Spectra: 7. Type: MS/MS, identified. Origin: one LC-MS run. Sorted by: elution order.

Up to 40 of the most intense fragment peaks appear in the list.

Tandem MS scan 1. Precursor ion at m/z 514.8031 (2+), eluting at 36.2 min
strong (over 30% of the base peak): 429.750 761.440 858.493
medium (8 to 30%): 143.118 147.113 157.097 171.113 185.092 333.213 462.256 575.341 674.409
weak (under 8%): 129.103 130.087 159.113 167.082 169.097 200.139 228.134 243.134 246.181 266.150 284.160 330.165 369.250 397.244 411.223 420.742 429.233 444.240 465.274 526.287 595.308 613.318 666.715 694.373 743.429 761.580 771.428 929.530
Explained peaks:
* 129.103 = y(1)-H2O
* 130.087 = y(1)-NH3
* 143.118 = a(2)
* 147.113 = y(1)
* 157.097 = PS-CO internal
* 167.082 = PS-H2O internal
* 169.097 = AP internal
* 171.113 = b(2)
* 185.092 = PS internal
* 243.134 = LE internal
* 246.181 = y(2)
* 266.150 = PSV-H2O internal
* 284.160 = PSV internal
* 330.165 = LES internal
* 333.213 = y(3)
* 397.244 = PSVL internal
* 420.742 = y(8)-H2O++
* 429.233 = SVLE internal
* 429.750 = y(8)++
* 444.240 = y(4)-H2O
* 462.256 = y(4)
* 465.274 = y(9)++
* 526.287 = PSVLE internal
* 575.341 = y(5)
* 613.318 = PSVLES internal
* 674.409 = y(6)
* 743.429 = y(7)-H2O
* 761.440 = y(7)
* 858.493 = y(8)
* 929.530 = y(9)
Proposed sequence: VAPSVLESVK (99%)
Share of listed intensity explained: 93% | Source protein: Ribosomal protein S6 kinase beta-1 (RPS6KB1, P23443) | Observed mass: 1027.592 Da

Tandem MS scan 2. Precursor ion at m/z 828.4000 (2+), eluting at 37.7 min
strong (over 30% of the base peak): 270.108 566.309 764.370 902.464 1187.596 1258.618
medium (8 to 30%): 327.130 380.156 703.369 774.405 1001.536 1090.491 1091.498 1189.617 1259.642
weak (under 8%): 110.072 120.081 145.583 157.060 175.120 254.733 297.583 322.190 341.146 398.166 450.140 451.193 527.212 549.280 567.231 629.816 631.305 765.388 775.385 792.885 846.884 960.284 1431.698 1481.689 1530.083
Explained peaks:
* 110.072 = imm. H
* 120.081 = imm. F
* 175.120 = y(1)
* 270.108 = PGD internal
* 322.190 = y(2)
* 327.130 = GPGD internal
* 341.146 = PGDA internal
* 380.156 = b(5)-H2O
* 398.166 = b(5)
* 451.193 = b(6)-H2O
* 527.212 = PGDAGE internal
* 549.280 = y(4)-NH3
* 566.309 = y(4)
* 629.816 = y(11)++
* 703.369 = y(5)
* 764.370 = y(14)++
* 774.405 = y(6)
* 792.885 = y(15)++
* 902.464 = y(7)
* 1001.536 = y(8)
* 1090.491 = b(12)
* 1091.498 = b(12) iso1
* 1187.596 = y(10)
* 1258.618 = y(11)
* 1481.689 = b(15)
Proposed sequence: AGPGDAGEVQAHPFFR (99%)
Share of listed intensity explained: 84% | Source protein: Ribosomal protein S6 kinase beta-1 (RPS6KB1, P23443) | Observed mass: 1654.785 Da

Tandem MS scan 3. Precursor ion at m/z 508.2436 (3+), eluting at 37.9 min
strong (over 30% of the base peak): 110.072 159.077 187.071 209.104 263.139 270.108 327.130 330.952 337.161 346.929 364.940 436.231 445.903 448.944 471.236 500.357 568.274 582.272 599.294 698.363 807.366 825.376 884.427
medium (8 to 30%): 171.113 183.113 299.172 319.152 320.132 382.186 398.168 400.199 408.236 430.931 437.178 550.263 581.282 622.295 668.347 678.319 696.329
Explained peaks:
* 110.072 = imm. H
* 159.077 = DA-CO internal
* 171.113 = b(2)
* 187.071 = DA internal
* 209.104 = AH internal
* 263.139 = y(2)
* 270.108 = PGD internal
* 299.172 = b(4)
* 327.130 = GPGD internal
* 337.161 = QAH internal
* 382.186 = y(3)-H2O
* 398.168 = PGDAG internal
* 400.199 = y(3)
* 436.231 = VQAH internal
* 471.236 = y(4)
* 550.263 = b(7)-H2O
* 568.274 = b(7)
* 582.272 = y(5)-NH3
* 599.294 = y(5)
* 622.295 = b(14)-NH3++
* 678.319 = b(9)-H2O
* 696.329 = b(9)
* 698.363 = y(6)
* 807.366 = b(10)-H2O
* 825.376 = b(10)
* 884.427 = y(8)
Proposed sequence: LGAGPGDAGEVQAHPF (90%)
Share of listed intensity explained: 71% | Source protein: Ribosomal protein S6 kinase beta-1 (RPS6KB1, P23443) | Observed mass: 1521.709 Da

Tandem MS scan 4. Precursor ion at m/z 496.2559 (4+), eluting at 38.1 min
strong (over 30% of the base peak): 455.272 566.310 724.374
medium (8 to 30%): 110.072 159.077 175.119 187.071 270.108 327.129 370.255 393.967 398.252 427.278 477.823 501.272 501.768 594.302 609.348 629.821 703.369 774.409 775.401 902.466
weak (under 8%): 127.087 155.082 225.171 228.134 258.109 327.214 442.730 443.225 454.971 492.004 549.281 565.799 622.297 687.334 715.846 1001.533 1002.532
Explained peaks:
* 110.072 = imm. H
* 127.087 = b(2)-NH3++
* 155.082 = GP internal
* 159.077 = DA-CO internal
* 175.119 = y(1)
* 187.071 = DA internal
* 228.134 = VQ internal
* 258.109 = AGE internal
* 270.108 = PGD internal
* 327.129 = GPGD internal
* 327.214 = b(3)
* 370.255 = a(4)
* 398.252 = b(4)
* 427.278 = a(5)
* 443.225 = y(7)-NH3++
* 455.272 = b(5)
* 492.004 = precursor-NH3++++
* 501.272 = y(8)++
* 549.281 = y(4)-NH3
* 566.310 = y(4)
* 594.302 = y(10)++
* 609.348 = b(7)
* 629.821 = y(11)++
* 687.334 = y(12)++
* 703.369 = y(5)
* 715.846 = y(13)++
* 724.374 = b(8)
* 774.409 = y(6)
* 902.466 = y(7)
* 1001.533 = y(8)
* 1002.532 = y(8) iso1
Proposed sequence: RLGAGPGDAGEVQAHPFFR (99%)
Share of listed intensity explained: 89% | Source protein: Ribosomal protein S6 kinase beta-1 (RPS6KB1, P23443) | Observed mass: 1980.994 Da

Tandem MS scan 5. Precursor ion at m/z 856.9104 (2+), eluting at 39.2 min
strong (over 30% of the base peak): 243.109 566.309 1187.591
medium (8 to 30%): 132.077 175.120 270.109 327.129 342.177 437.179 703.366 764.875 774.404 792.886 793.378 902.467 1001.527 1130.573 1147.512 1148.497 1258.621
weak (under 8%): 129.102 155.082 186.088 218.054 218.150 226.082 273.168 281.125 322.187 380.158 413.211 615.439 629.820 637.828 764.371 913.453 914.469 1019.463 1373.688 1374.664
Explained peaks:
* 155.082 = GP internal
* 175.120 = y(1)
* 186.088 = b(3)
* 270.109 = PGD internal
* 322.187 = y(2)
* 327.129 = GPGD internal
* 437.179 = b(6)-H2O
* 566.309 = y(4)
* 629.820 = y(11)++
* 703.366 = y(5)
* 764.371 = y(14)++
* 774.404 = y(6)
* 792.886 = y(15)++
* 902.467 = y(7)
* 1001.527 = y(8)
* 1130.573 = y(9)
* 1147.512 = b(13)
* 1187.591 = y(10)
* 1258.621 = y(11)
Proposed sequence: GAGPGDAGEVQAHPFFR (99%)
Share of listed intensity explained: 66% | Source protein: Ribosomal protein S6 kinase beta-1 (RPS6KB1, P23443) | Observed mass: 1711.806 Da

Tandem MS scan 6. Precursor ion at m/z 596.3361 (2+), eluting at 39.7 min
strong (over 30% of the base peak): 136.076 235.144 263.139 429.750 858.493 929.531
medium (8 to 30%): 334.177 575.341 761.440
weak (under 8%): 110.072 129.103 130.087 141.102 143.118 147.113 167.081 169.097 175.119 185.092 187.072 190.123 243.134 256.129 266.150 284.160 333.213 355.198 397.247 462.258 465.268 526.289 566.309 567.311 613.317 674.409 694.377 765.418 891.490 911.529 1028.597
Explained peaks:
* 129.103 = y(1)-H2O
* 130.087 = y(1)-NH3
* 136.076 = imm. Y
* 141.102 = AP-CO internal
* 147.113 = y(1)
* 167.081 = PS-H2O internal
* 169.097 = AP internal
* 185.092 = PS internal
* 235.144 = a(2)
* 243.134 = LE internal
* 256.129 = APS internal
* 263.139 = b(2)
* 266.150 = PSV-H2O internal
* 284.160 = PSV internal
* 333.213 = y(3)
* 334.177 = b(3)
* 355.198 = VAPS internal
* 397.247 = PSVL internal
* 429.750 = y(8)++
* 462.258 = y(4)
* 465.268 = y(9)++
* 526.289 = PSVLE internal
* 575.341 = y(5)
* 613.317 = PSVLES internal
* 674.409 = y(6)
* 761.440 = y(7)
* 858.493 = y(8)
* 929.531 = y(9)
* 1028.597 = y(10)
Proposed sequence: YVAPSVLESVK (99%)
Share of listed intensity explained: 94% | Source protein: Ribosomal protein S6 kinase beta-1 (RPS6KB1, P23443) | Observed mass: 1190.658 Da

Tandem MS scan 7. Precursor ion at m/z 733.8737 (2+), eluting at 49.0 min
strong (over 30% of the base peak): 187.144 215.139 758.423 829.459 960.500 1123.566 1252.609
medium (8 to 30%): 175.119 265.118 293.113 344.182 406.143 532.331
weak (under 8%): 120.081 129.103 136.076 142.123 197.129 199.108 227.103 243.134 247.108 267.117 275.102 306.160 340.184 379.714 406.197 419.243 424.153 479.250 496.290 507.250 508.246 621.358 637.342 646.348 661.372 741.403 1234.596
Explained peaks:
* 136.076 = imm. Y
* 175.119 = y(1)
* 187.144 = a(2)
* 197.129 = b(2)-H2O
* 199.108 = PE-CO internal
* 215.139 = b(2)
* 227.103 = PE internal
* 243.134 = IE internal
* 265.118 = EY-CO internal
* 275.102 = EY-H2O internal
* 293.113 = EY internal
* 306.160 = y(2)
* 340.184 = PEI internal
* 344.182 = b(3)
* 379.714 = y(6)++
* 406.143 = EYM-H2O internal
* 406.197 = IEY internal
* 419.243 = y(3)
* 424.153 = EYM internal
* 479.250 = a(4)
* 507.250 = b(4)
* 532.331 = y(4)
* 661.372 = y(5)
* 741.403 = y(6)-NH3
* 758.423 = y(6)
* 829.459 = y(7)
* 960.500 = y(8)
* 1123.566 = y(9)
* 1234.596 = y(10)-H2O
* 1252.609 = y(10)
Proposed sequence: TIEYMAPEILMR (99%)
Share of listed intensity explained: 95% | Source protein: Ribosomal protein S6 kinase beta-1 (RPS6KB1, P23443) | Observed mass: 1465.733 Da

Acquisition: The sample analysed here came from Homo sapiens. The method of fragmentation was HCD.